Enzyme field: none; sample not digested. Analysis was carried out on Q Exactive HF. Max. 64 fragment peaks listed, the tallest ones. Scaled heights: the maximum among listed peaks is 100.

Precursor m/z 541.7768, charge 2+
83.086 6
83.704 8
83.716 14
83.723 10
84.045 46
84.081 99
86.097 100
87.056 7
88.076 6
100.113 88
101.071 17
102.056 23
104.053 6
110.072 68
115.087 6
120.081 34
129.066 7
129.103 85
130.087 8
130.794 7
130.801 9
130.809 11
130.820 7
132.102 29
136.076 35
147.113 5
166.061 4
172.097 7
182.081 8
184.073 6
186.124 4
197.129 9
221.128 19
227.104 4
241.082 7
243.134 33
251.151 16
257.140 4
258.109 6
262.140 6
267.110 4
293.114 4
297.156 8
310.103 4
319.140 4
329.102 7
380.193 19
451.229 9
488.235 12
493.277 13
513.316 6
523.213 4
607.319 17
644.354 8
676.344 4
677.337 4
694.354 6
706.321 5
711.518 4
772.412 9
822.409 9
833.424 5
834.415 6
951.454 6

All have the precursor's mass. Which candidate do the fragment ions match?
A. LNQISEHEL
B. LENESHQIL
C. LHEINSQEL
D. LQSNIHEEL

C
Matches (b and y ions) = 3 for A, 3 for B, 8 for C and 3 for D.

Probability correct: 0.99
Explained peaks:
132.102 → y1 +L
251.151 → b2 +LH
380.193 → b3 +E
493.277 → b4 +I
607.319 → b5 +N
694.354 → b6 +S
822.409 → b7 +Q
951.454 → b8 +E
243.134 → y2-H2O
676.344 → b6-H2O
84.045 → Imm-E-H2O
86.097 → Imm-L/I
87.056 → Imm-N
101.071 → Imm-Q
102.056 → Imm-E
110.072 → Imm-H